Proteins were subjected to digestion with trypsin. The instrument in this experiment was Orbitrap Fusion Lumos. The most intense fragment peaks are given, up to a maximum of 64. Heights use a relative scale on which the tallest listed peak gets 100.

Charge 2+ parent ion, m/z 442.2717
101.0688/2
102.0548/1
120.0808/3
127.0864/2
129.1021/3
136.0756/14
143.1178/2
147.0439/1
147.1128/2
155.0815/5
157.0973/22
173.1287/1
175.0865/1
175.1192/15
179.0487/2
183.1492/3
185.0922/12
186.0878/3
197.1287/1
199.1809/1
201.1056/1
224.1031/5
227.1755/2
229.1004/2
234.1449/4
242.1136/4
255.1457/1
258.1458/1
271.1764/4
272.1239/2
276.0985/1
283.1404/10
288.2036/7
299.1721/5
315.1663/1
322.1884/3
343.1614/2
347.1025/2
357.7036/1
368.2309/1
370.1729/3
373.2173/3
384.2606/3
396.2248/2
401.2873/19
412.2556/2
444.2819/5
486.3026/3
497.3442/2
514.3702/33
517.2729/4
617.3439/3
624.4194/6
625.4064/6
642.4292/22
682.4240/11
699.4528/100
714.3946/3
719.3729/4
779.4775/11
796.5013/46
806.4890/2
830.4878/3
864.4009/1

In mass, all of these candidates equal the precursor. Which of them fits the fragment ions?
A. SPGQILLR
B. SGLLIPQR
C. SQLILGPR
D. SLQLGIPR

A
Matched b and y fragment ions: 10 for A, 3 for B, 2 for C and 2 for D.

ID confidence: high
Matched peaks: internal PG-CO (127.09), internal PG (155.08), a_2 (157.10), y_1 (175.12), b_2 (185.09), internal GQ (186.09), internal IL-CO (199.18), b_3-H2O (224.10), internal IL (227.18), b_3 (242.11), y_2-NH3 (271.18), internal PGQ (283.14), y_2 (288.20), internal GQI (299.17), b_4 (370.17), y_3-NH3 (384.26), internal PGQI (396.22), y_3 (401.29), internal GQIL (412.26), y_4-NH3 (497.34), y_4 (514.37), y_5-NH3 (625.41), y_5 (642.43), y_6-NH3 (682.42), y_6 (699.45), y_7-NH3 (779.48), y_7 (796.50)